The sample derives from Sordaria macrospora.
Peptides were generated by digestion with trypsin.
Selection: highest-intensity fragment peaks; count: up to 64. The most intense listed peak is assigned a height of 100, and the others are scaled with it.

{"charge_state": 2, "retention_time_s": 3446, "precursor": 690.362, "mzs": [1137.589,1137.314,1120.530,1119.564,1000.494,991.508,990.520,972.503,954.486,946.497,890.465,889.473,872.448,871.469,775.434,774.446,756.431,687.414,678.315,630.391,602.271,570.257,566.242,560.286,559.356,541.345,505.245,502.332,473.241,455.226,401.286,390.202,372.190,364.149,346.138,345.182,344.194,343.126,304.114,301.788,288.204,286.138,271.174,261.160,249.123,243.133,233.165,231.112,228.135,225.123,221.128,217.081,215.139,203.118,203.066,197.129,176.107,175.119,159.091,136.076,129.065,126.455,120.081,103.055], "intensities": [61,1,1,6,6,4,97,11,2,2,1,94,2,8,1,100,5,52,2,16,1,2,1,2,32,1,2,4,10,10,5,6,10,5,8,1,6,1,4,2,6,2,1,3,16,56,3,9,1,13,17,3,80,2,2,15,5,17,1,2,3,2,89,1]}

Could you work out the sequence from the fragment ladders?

The precursor ion (m/z 690.362, charge 2+) has a neutral mass of 1378.709 Da.

y series, read from the C-terminus, starting from water plus a proton (19.018):
y1 175.119: +156.101 = R
y2 288.204: +113.085 = L/I
y3 401.286: +113.082 = L/I
y4 502.332: +101.046 = T
y5 559.356: +57.024 = G
y6 630.391: +71.035 = A
y7 687.414: +57.023 = G
y8 774.446: +87.032 = S
y9 889.473: +115.027 = D
y10 990.520: +101.047 = T
y11 1137.589: +147.069 = F
Interval from the last y ion to the full peptide (MH+): 242.13 = a gap that may be E + L/I, or K + N (this step gives no order)

b series, read from the N-terminus, beginning at a proton (1.007):
b2 243.133: +242.126 = a gap that may be E + L/I, or K + N (this step gives no order)
b3 390.202: +147.069 = F

Sequence with mass gaps: [242.126]FTDSGAGTLLR. Leu and Ile weigh the same, so both are written L.

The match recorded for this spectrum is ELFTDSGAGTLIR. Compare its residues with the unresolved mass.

EL weighs 242.127, for the gap of 242.126.
The peptide's calculated mass is 1378.709 Da.

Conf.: near certain
Annotation:
| m/z | ion |
|---|---|
| 175.12 | y1 |
| 288.20 | y2 |
| 401.29 | y3 |
| 502.33 | y4 |
| 559.36 | y5 |
| 630.39 | y6 |
| 687.41 | y7 |
| 774.45 | y8 |
| 889.47 | y9 |
| 990.52 | y10 |
| 1137.59 | y11 |
| 243.13 | b2 |
| 390.20 | b3 |
| 271.17 | y2-NH3 |
| 541.35 | y5-H2O |
| 756.43 | y8-H2O |
| 871.47 | y9-H2O |
| 872.45 | y9-NH3 |
| 972.50 | y10-H2O |
| 225.12 | b2-H2O |
| 372.19 | b3-H2O |
| 473.24 | b4-H2O |
| 215.14 | a2 |
| 129.07 | int GA |
| 203.07 | int DS |
| 217.08 | int TD |
| 221.13 | int FT-CO |
| 231.11 | int FT-H2O |
| 233.17 | int LF-CO |
| 249.12 | int FT |
| 261.16 | int LF |
| 304.11 | int TDS |
| 346.14 | int FTD-H2O |
| 364.15 | int FTD |
| 120.08 | imm(F) |